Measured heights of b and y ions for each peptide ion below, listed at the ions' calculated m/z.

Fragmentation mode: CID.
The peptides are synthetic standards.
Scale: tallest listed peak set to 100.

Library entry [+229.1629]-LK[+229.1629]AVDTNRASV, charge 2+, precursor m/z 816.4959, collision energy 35
m/z: 985.645 Int.: 100 <b5>
m/z: 647.347 Int.: 97 <y6>
m/z: 678.922 Int.: 21 <b8(2+)>
m/z: 757.956 Int.: 21 <b10(2+)>
m/z: 700.512 Int.: 13 <b2>
m/z: 714.440 Int.: 9 <b9(2+)>
m/z: 762.374 Int.: 9 <y7>
m/z: 493.326 Int.: 8 <b5(2+)>
m/z: 771.549 Int.: 7 <b3>
m/z: 870.618 Int.: 7 <b4>
m/z: 932.480 Int.: 6 <y9>
m/z: 645.372 Int.: 5 <y10(2+)>
m/z: 1289.737 Int.: 4 <y10>
m/z: 600.871 Int.: 3 <b7(2+)>
m/z: 861.442 Int.: 3 <y8>
m/z: 343.254 Int.: 2 <b1>
m/z: 546.299 Int.: 2 <y5>
m/z: 1086.692 Int.: 2 <b6>
m/z: 1200.735 Int.: 2 <b7>
m/z: 432.257 Int.: 1 <y4>

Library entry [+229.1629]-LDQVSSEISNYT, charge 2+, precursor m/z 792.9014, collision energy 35
m/z: 1101.599 Int.: 100 <b8>
m/z: 685.408 Int.: 50 <b4>
m/z: 988.515 Int.: 50 <b7>
m/z: 1302.674 Int.: 30 <b10>
m/z: 484.204 Int.: 20 <y4>
m/z: 586.340 Int.: 20 <b3>
m/z: 772.440 Int.: 20 <b5>
m/z: 900.395 Int.: 20 <y8>
m/z: 1188.631 Int.: 20 <b9>
m/z: 283.129 Int.: 10 <y2>
m/z: 597.288 Int.: 10 <y5>
m/z: 726.330 Int.: 10 <y6>
m/z: 859.472 Int.: 10 <b6>

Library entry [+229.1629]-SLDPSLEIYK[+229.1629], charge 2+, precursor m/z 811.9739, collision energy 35
m/z: 545.313 Int.: 100 <b3>
m/z: 1078.635 Int.: 100 <y7>
m/z: 539.339 Int.: 11 <y2>
m/z: 652.423 Int.: 10 <y3>
m/z: 971.525 Int.: 8 <b7>
m/z: 376.276 Int.: 6 <y1>
m/z: 430.286 Int.: 6 <b2>
m/z: 781.466 Int.: 6 <y4>
m/z: 317.202 Int.: 5 <b1>
m/z: 1084.609 Int.: 5 <b8>
m/z: 1193.661 Int.: 5 <y8>
m/z: 1247.672 Int.: 4 <b9>
m/z: 842.482 Int.: 3 <b6>
m/z: 447.779 Int.: 2 <y5(2+)>
m/z: 653.876 Int.: 2 <y9(2+)>
m/z: 729.398 Int.: 2 <b5>
m/z: 894.550 Int.: 2 <y5>
m/z: 981.582 Int.: 2 <y6>
m/z: 1306.746 Int.: 2 <y9>

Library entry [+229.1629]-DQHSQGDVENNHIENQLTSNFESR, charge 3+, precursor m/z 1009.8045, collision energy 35
m/z: 1324.613 Int.: 100 <y11>
m/z: 852.400 Int.: 58 <b13(2+)>
m/z: 795.858 Int.: 55 <b12(2+)>
m/z: 840.385 Int.: 54 <y7>
m/z: 1437.697 Int.: 45 <y12>
m/z: 997.454 Int.: 40 <b7>
m/z: 1195.570 Int.: 38 <y10>
m/z: 953.469 Int.: 37 <y8>
m/z: 1094.514 Int.: 35 <b17(2+)>
m/z: 1037.972 Int.: 32 <b16(2+)>
m/z: 1383.631 Int.: 32 <b22(2+)>
m/z: 739.337 Int.: 31 <y6>
m/z: 916.922 Int.: 31 <b14(2+)>
m/z: 727.329 Int.: 29 <b11(2+)>
m/z: 1225.565 Int.: 26 <b9>
m/z: 1453.651 Int.: 23 <b11>
m/z: 787.882 Int.: 22 <y13(2+)>
m/z: 1081.527 Int.: 20 <y9>
m/z: 973.943 Int.: 18 <b15(2+)>
m/z: 610.315 Int.: 17 <b3>
m/z: 966.446 Int.: 17 <y16(2+)>
m/z: 345.197 Int.: 15 <b1>
m/z: 901.924 Int.: 15 <y15(2+)>
m/z: 499.230 Int.: 14 <b7(2+)>
m/z: 1209.549 Int.: 14 <y21(2+)>
m/z: 1096.522 Int.: 12 <b8>
m/z: 1245.576 Int.: 12 <b20(2+)>
m/z: 1339.608 Int.: 12 <b10>
m/z: 652.305 Int.: 11 <y5>
m/z: 825.405 Int.: 11 <b5>
m/z: 844.903 Int.: 11 <y14(2+)>
m/z: 1427.147 Int.: 11 <b23(2+)>
m/z: 473.256 Int.: 9 <b2>
m/z: 538.262 Int.: 9 <y4>
m/z: 697.347 Int.: 9 <b4>
m/z: 1319.110 Int.: 9 <b21(2+)>
m/z: 613.286 Int.: 8 <b9(2+)>
m/z: 670.307 Int.: 8 <b10(2+)>
m/z: 1342.108 Int.: 8 <y23(2+)>
m/z: 1574.756 Int.: 8 <y13>
m/z: 882.427 Int.: 6 <b6>
m/z: 1102.004 Int.: 6 <y19(2+)>
m/z: 1145.038 Int.: 6 <b18(2+)>
m/z: 1278.079 Int.: 6 <y22(2+)>
m/z: 391.194 Int.: 5 <y3>
m/z: 548.765 Int.: 5 <b8(2+)>
m/z: 719.352 Int.: 5 <y12(2+)>
m/z: 1015.980 Int.: 5 <y17(2+)>
m/z: 1188.554 Int.: 5 <b19(2+)>
m/z: 662.810 Int.: 3 <y11(2+)>
m/z: 1073.493 Int.: 3 <y18(2+)>
m/z: 1590.709 Int.: 3 <b12>
m/z: 1166.033 Int.: 2 <y20(2+)>
m/z: 1688.799 Int.: 2 <y14>
m/z: 1703.793 Int.: 2 <b13>
m/z: 1802.842 Int.: 2 <y15>

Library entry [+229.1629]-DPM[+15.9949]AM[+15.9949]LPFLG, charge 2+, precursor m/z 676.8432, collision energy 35
m/z: 920.442 Int.: 100 <b6>
m/z: 433.245 Int.: 44 <y4>
m/z: 807.358 Int.: 19 <b5>
m/z: 546.329 Int.: 12 <y5>
m/z: 1164.563 Int.: 9 <b8>
m/z: 660.322 Int.: 6 <b4>
m/z: 345.197 Int.: 1 <b1>
m/z: 589.285 Int.: 1 <b3>
m/z: 693.364 Int.: 1 <y6>

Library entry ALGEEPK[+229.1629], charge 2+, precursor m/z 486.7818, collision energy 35
m/z: 500.235 Int.: 100 <b5>
m/z: 602.371 Int.: 77 <y3>
m/z: 371.193 Int.: 47 <b4>
m/z: 788.435 Int.: 45 <y5>
m/z: 451.263 Int.: 25 <y6(2+)>
m/z: 394.721 Int.: 23 <y5(2+)>
m/z: 376.276 Int.: 21 <y1>
m/z: 185.128 Int.: 12 <b2>
m/z: 242.150 Int.: 11 <b3>
m/z: 731.414 Int.: 11 <y4>
m/z: 366.210 Int.: 9 <y4(2+)>
m/z: 597.288 Int.: 9 <b6>

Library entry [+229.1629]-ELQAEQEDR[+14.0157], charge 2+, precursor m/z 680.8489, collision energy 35
m/z: 1172.563 Int.: 100 <b8>
m/z: 800.435 Int.: 60 <b5>
m/z: 600.355 Int.: 50 <b3>
m/z: 1057.536 Int.: 49 <b7>
m/z: 359.213 Int.: 39 <b1>
m/z: 671.393 Int.: 37 <b4>
m/z: 1002.485 Int.: 35 <y8>
m/z: 561.263 Int.: 33 <y4>
m/z: 304.162 Int.: 32 <y2>
m/z: 761.342 Int.: 27 <y6>
m/z: 472.297 Int.: 26 <b2>
m/z: 889.401 Int.: 17 <y7>
m/z: 928.494 Int.: 16 <b6>
m/z: 690.305 Int.: 4 <y5>
m/z: 433.204 Int.: 3 <y3>
m/z: 445.204 Int.: 1 <y7(2+)>

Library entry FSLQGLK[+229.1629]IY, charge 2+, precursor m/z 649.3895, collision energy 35
m/z: 558.853 Int.: 100 <b8(2+)>
m/z: 822.529 Int.: 65 <y5>
m/z: 476.250 Int.: 54 <b4>
m/z: 502.311 Int.: 51 <b7(2+)>
m/z: 532.339 Int.: 40 <y7(2+)>
m/z: 1003.614 Int.: 26 <b7>
m/z: 765.507 Int.: 14 <y4>
m/z: 295.165 Int.: 13 <y2>
m/z: 950.587 Int.: 12 <y6>
m/z: 411.768 Int.: 6 <y5(2+)>
m/z: 533.272 Int.: 6 <b5>
m/z: 235.108 Int.: 2 <b2>
m/z: 348.192 Int.: 2 <b3>
m/z: 575.855 Int.: 2 <y8(2+)>
m/z: 652.423 Int.: 1 <y3>
m/z: 1063.671 Int.: 1 <y7>

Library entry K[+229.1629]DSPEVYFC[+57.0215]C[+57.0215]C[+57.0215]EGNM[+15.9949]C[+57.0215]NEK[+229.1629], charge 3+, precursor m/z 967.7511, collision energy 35
m/z: 927.351 Int.: 100 <y12(2+)>
m/z: 885.488 Int.: 74 <b6>
m/z: 1097.492 Int.: 69 <y7>
m/z: 853.817 Int.: 63 <y11(2+)>
m/z: 1048.551 Int.: 63 <b7>
m/z: 1263.489 Int.: 62 <b18(2+)>
m/z: 926.427 Int.: 61 <y5>
m/z: 1008.883 Int.: 52 <y13(2+)>
m/z: 1195.620 Int.: 52 <b8>
m/z: 1061.931 Int.: 50 <b15(2+)>
m/z: 779.392 Int.: 48 <y4>
m/z: 902.881 Int.: 48 <b12(2+)>
m/z: 773.801 Int.: 47 <y10(2+)>
m/z: 376.276 Int.: 39 <y1>
m/z: 931.391 Int.: 32 <b13(2+)>
m/z: 619.361 Int.: 31 <y3>
m/z: 693.786 Int.: 26 <y9(2+)>
m/z: 786.419 Int.: 26 <b5>
m/z: 988.413 Int.: 22 <b14(2+)>
m/z: 1040.470 Int.: 22 <y6>
m/z: 1355.650 Int.: 22 <b9>
m/z: 473.292 Int.: 21 <b2>
m/z: 1141.946 Int.: 21 <b16(2+)>
m/z: 598.313 Int.: 19 <b8(2+)>
m/z: 838.359 Int.: 19 <b11(2+)>
m/z: 505.318 Int.: 18 <y2>
m/z: 1226.534 Int.: 17 <y8>
m/z: 678.329 Int.: 16 <b9(2+)>
m/z: 758.344 Int.: 16 <b10(2+)>
m/z: 1058.417 Int.: 14 <y14(2+)>
m/z: 1515.681 Int.: 14 <b10>
m/z: 524.779 Int.: 11 <b7(2+)>
m/z: 549.250 Int.: 11 <y7(2+)>
m/z: 560.324 Int.: 11 <b3>
m/z: 1198.967 Int.: 11 <b17(2+)>
m/z: 1386.565 Int.: 11 <y9>
m/z: 1706.626 Int.: 11 <y11>
m/z: 1171.464 Int.: 10 <y16(2+)>
m/z: 1214.980 Int.: 10 <y17(2+)>
m/z: 463.717 Int.: 7 <y5(2+)>
m/z: 520.739 Int.: 6 <y6(2+)>
m/z: 1546.596 Int.: 6 <y10>
m/z: 613.771 Int.: 5 <y8(2+)>
m/z: 657.377 Int.: 5 <b4>
m/z: 1272.494 Int.: 4 <y18(2+)>
m/z: 1675.712 Int.: 4 <b11>
m/z: 443.248 Int.: 3 <b6(2+)>
m/z: 393.713 Int.: 2 <b5(2+)>
m/z: 1804.754 Int.: 2 <b12>
m/z: 1853.695 Int.: 2 <y12>
m/z: 329.192 Int.: 1 <b4(2+)>

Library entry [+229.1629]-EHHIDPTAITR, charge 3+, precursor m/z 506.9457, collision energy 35
m/z: 431.224 Int.: 100 <b5(2+)>
m/z: 658.388 Int.: 68 <y6>
m/z: 317.169 Int.: 42 <b3(2+)>
m/z: 773.415 Int.: 32 <y7>
m/z: 496.272 Int.: 26 <b2>
m/z: 373.711 Int.: 21 <b4(2+)>
m/z: 633.331 Int.: 13 <b3>
m/z: 580.812 Int.: 12 <y10(2+)>
m/z: 329.698 Int.: 11 <y6(2+)>
m/z: 886.499 Int.: 8 <y8>
m/z: 460.288 Int.: 3 <y4>
m/z: 861.442 Int.: 3 <b5>
m/z: 561.336 Int.: 2 <y5>
m/z: 565.793 Int.: 2 <b8(2+)>
m/z: 672.859 Int.: 2 <b10(2+)>
m/z: 389.251 Int.: 1 <y3>
m/z: 622.335 Int.: 1 <b9(2+)>

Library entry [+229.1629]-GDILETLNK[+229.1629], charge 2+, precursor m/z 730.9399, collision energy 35
m/z: 402.219 Int.: 100 <b2>
m/z: 1059.661 Int.: 82 <y7>
m/z: 704.450 Int.: 73 <y4>
m/z: 757.429 Int.: 66 <b5>
m/z: 946.577 Int.: 52 <y6>
m/z: 628.387 Int.: 45 <b4>
m/z: 833.493 Int.: 42 <y5>
m/z: 515.303 Int.: 39 <b3>
m/z: 490.319 Int.: 38 <y2>
m/z: 376.276 Int.: 29 <y1>
m/z: 603.403 Int.: 26 <y3>
m/z: 858.477 Int.: 24 <b6>
m/z: 1085.604 Int.: 24 <b8>
m/z: 971.561 Int.: 23 <b7>
m/z: 287.192 Int.: 6 <b1>
m/z: 1174.688 Int.: 6 <y8>

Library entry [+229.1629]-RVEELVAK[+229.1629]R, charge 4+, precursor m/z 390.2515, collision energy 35
m/z: 461.962 Int.: 100 <b8(3+)>
m/z: 372.216 Int.: 57 <b4(2+)>
m/z: 408.287 Int.: 50 <y5(2+)>
m/z: 428.758 Int.: 36 <b5(2+)>
m/z: 478.292 Int.: 34 <b6(2+)>
m/z: 175.119 Int.: 33 <y1>
m/z: 472.808 Int.: 32 <y6(2+)>
m/z: 351.745 Int.: 26 <y4(2+)>
m/z: 307.695 Int.: 24 <b3(2+)>
m/z: 485.340 Int.: 18 <b2>
m/z: 513.811 Int.: 18 <b7(2+)>
m/z: 537.329 Int.: 17 <y7(2+)>
m/z: 302.211 Int.: 16 <y3(2+)>
m/z: 358.555 Int.: 16 <y7(3+)>
m/z: 586.864 Int.: 14 <y8(2+)>
m/z: 266.692 Int.: 12 <y2(2+)>
m/z: 193.639 Int.: 8 <b1(2+)>
m/z: 243.174 Int.: 5 <b2(2+)>
m/z: 614.382 Int.: 5 <b3>
m/z: 272.527 Int.: 3 <y5(3+)>
m/z: 856.509 Int.: 1 <b5>

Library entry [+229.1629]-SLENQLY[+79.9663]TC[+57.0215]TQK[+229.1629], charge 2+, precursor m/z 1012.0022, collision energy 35
m/z: 914.514 Int.: 100 <b6>
m/z: 866.460 Int.: 88 <y5>
m/z: 801.430 Int.: 84 <b5>
m/z: 1109.490 Int.: 79 <y6>
m/z: 559.329 Int.: 73 <b3>
m/z: 1464.676 Int.: 68 <y9>
m/z: 1222.574 Int.: 55 <y7>
m/z: 673.372 Int.: 53 <b4>
m/z: 376.276 Int.: 51 <y1>
m/z: 1157.544 Int.: 49 <b7>
m/z: 765.413 Int.: 43 <y4>
m/z: 504.334 Int.: 29 <y2>
m/z: 430.286 Int.: 25 <b2>
m/z: 605.382 Int.: 25 <y3>
m/z: 1647.729 Int.: 23 <b11>
m/z: 317.202 Int.: 19 <b1>
m/z: 1706.802 Int.: 15 <y11>
m/z: 1418.622 Int.: 9 <b9>
m/z: 1258.592 Int.: 8 <b8>
m/z: 1519.670 Int.: 8 <b10>
m/z: 853.905 Int.: 6 <y11(2+)>
m/z: 1593.718 Int.: 5 <y10>
m/z: 611.791 Int.: 2 <y7(2+)>
m/z: 675.820 Int.: 2 <y8(2+)>
m/z: 732.841 Int.: 2 <y9(2+)>
m/z: 1350.633 Int.: 2 <y8>

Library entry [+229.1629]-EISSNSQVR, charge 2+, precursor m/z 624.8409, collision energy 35
m/z: 890.469 Int.: 100 <y8>
m/z: 359.213 Int.: 78 <b1>
m/z: 777.385 Int.: 74 <y7>
m/z: 975.494 Int.: 65 <b7>
m/z: 603.321 Int.: 63 <y5>
m/z: 1074.563 Int.: 60 <b8>
m/z: 472.297 Int.: 49 <b2>
m/z: 760.404 Int.: 42 <b5>
m/z: 559.329 Int.: 40 <b3>
m/z: 847.436 Int.: 23 <b6>
m/z: 646.361 Int.: 21 <b4>
m/z: 690.353 Int.: 20 <y6>
m/z: 489.278 Int.: 14 <y4>
m/z: 274.187 Int.: 5 <y2>
m/z: 402.246 Int.: 5 <y3>
m/z: 445.738 Int.: 5 <y8(2+)>
m/z: 345.680 Int.: 4 <y6(2+)>
m/z: 175.119 Int.: 3 <y1>